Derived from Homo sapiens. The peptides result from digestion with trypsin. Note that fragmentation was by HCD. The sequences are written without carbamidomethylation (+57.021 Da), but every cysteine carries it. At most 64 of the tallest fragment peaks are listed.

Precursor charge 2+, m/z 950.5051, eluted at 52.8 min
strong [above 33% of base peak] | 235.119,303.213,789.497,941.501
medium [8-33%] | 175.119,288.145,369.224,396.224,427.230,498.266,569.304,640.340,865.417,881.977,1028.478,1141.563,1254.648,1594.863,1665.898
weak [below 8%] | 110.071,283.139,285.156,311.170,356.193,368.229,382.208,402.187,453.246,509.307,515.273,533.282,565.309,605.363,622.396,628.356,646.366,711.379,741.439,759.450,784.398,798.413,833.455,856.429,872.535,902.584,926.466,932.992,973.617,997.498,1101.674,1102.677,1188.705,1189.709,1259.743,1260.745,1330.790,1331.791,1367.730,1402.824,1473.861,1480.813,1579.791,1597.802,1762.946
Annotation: y1 at 175.119; y2 at 303.213; y4 at 565.309; y7 at 865.417; y8 at 1028.478; y9 at 1141.563; y10 at 1254.648; y11 at 1367.730; y12 at 1480.813; y13 at 1594.863; y14 at 1665.898; y14++ at 833.455; y15 at 1762.946; y15++ at 881.977; b2 at 235.119; b5 at 533.282; b6 at 646.366; b7 at 759.450; b8 at 872.535; b14 at 1597.802; b3-H2O at 288.145; b4-H2O at 402.187; b5-H2O at 515.273; b6-H2O at 628.356; b7-H2O at 741.439; b14-H2O at 1579.791; parent-H2O++ at 941.501; int. PAN at 283.139; int. PANL at 396.224; int. PANLI at 509.307; int. PANLIL at 622.396; imm. H at 110.071
Putative IDs:
* HPANLILIYGNEFDKR - secure, 99%
Mods: none | Calculated monoisotopic mass: 1899.0003 Da | Matched intensity: 67% | Bond coverage: 12 of 15 | Source protein: Interleukin-20 receptor subunit alpha (IL20RA, Q9UHF4) | Protein's organism: Homo sapiens